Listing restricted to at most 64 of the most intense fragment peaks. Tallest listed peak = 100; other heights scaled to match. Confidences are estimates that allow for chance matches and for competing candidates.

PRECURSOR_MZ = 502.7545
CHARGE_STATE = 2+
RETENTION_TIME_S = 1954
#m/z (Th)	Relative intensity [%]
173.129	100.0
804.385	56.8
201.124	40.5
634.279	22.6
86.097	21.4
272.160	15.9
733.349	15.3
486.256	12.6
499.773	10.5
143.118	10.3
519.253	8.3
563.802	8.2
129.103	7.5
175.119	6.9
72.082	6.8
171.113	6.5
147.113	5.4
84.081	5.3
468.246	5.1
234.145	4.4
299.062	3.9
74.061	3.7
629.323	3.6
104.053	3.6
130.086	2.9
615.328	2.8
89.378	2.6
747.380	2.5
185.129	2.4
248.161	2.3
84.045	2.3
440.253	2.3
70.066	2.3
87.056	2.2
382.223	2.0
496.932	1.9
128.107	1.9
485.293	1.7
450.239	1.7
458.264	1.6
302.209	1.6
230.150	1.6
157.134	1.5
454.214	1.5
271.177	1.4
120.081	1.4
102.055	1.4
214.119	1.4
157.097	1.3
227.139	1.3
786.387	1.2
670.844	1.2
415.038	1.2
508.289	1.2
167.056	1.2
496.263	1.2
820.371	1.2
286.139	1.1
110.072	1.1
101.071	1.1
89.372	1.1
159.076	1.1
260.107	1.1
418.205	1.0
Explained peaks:
y1 +R: 175.12
y3 +NE: 418.21
y4 +T: 519.25
y5 +D: 634.28
y6 +V: 733.35
y7 +A: 804.39
b2 +SI: 201.12
b3 +A: 272.16
b5 +VD: 486.26
b5-H2O: 468.25
a2: 173.13
a5: 458.26
int(AV-CO): 143.12
int(IA-CO): 157.13
int(AV): 171.11
int(IA): 185.13
int(AVD): 286.14
imm V: 72.08
imm T: 74.06
imm E-H2O: 84.05
imm L/I: 86.10
imm N: 87.06
imm E: 102.06
Peptide: SIAVDTNER (very high)
Modified residues: none
Chemical formula: C40H69N13O17
Monoisotopic mass: 1003.4934 Da
Precursor mass error: +1.0 ppm
Bonds covered: 6 of 8
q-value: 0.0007
Neutral mass: 1003.494 Da

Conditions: Species listed for the study: Caenorhabditis briggsae and Pristionchus pacificus. Recorded for this sample: material: whole animals (gravid adults); genotype: wild type; treatment: IgG control (rabbit IgG); time: adult; extract: immunoprecipitation. Digested with trypsin. The measurements used Q Exactive Plus as the mass spectrometer and HCD for fragmentation.